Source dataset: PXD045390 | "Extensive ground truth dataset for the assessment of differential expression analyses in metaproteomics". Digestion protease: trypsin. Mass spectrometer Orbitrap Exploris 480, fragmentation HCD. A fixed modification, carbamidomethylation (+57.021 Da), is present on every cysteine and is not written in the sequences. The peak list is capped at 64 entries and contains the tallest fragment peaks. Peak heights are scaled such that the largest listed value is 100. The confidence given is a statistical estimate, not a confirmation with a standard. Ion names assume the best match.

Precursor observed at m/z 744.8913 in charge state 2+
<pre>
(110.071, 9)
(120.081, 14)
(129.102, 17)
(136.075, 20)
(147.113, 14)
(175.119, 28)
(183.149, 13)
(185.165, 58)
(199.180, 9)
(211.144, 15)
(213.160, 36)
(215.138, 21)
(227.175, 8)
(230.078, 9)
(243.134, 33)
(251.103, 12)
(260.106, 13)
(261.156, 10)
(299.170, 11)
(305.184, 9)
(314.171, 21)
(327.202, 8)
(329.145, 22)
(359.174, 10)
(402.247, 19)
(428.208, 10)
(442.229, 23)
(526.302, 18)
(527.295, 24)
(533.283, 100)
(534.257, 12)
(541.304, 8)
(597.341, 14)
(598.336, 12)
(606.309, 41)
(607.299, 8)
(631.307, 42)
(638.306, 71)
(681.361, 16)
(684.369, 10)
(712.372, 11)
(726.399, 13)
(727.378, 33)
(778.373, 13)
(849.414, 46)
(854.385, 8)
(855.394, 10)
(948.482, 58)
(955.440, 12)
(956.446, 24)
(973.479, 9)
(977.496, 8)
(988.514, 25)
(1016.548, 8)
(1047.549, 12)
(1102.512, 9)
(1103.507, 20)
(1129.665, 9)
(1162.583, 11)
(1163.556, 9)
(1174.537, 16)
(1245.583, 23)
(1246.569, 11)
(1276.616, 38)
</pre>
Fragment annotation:
129.102  y1-H2O
147.113  y1
185.165  a2
213.160  b2
305.184  y3
314.171  DVV internal
327.202  b3
329.145  VND internal
359.174  CVV internal
442.229  b4
778.373  y7
849.414  y8
948.482  y9
1047.549  y10
1162.583  y11
1276.616  y12
First choice: IVNDVVACVVDGTK (0.99)
Modifications: only the fixed ones; Calculated mass: 1487.7654 Da; Precursor error: +1.8 ppm; Matched intensity: 31%; Cleavages seen: 8 of 13; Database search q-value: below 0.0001; Order taken from the database: I1-V2, C8-D11, G12-T13